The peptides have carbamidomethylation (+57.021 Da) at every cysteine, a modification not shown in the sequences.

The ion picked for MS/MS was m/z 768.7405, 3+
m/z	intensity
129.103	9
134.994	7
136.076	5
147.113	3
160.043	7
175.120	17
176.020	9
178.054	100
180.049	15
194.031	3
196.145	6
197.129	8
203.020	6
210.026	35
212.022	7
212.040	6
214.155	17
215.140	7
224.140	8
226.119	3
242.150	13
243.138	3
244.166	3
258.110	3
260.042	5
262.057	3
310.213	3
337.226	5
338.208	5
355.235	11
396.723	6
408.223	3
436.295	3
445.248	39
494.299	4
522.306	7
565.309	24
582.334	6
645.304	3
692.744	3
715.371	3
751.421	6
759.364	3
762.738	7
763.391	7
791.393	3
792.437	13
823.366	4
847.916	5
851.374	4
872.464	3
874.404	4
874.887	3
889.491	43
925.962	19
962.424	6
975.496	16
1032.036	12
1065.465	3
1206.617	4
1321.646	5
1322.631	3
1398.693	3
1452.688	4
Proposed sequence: QLIVGVNKMDSTEPPYSQK[+14.0157]R - 0.85
Mods: methylation on K19 | Calculated monoisotopic mass: 2303.1944 Da | Backbone bonds with an ion: 10 of 19 | Observed mass: 2303.200 Da
What each peak is: 175.120 [y1], 792.437 [y6], 396.723 [y6²⁺], 889.491 [y7], 445.248 [y7²⁺], 1206.617 [y10], 1321.646 [y11], 1452.688 [y12], 847.916 [y14²⁺], 925.962 [y16²⁺], 975.496 [y17²⁺], 1032.036 [y18²⁺], 242.150 [b2], 355.235 [b3], 872.464 [y7-NH3], 224.140 [b2-H2O], 337.226 [b3-H2O], 338.208 [b3-NH3], 436.295 [b4-H2O], 494.299 [b5-NH3], 1398.693 [b13-NH3], 214.155 [a2], 762.738 [p-H2O³⁺], 136.076 [immonium Y]

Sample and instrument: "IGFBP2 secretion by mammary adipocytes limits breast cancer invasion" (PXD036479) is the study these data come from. organism=Homo sapiens. The sample: material: conditioned medium; extract: GFP-trap immunoprecipitation after DTBP cross-linking. Proteolytic enzyme: trypsin. Mass spectrometer: Q Exactive HF. Fragmentation method: HCD.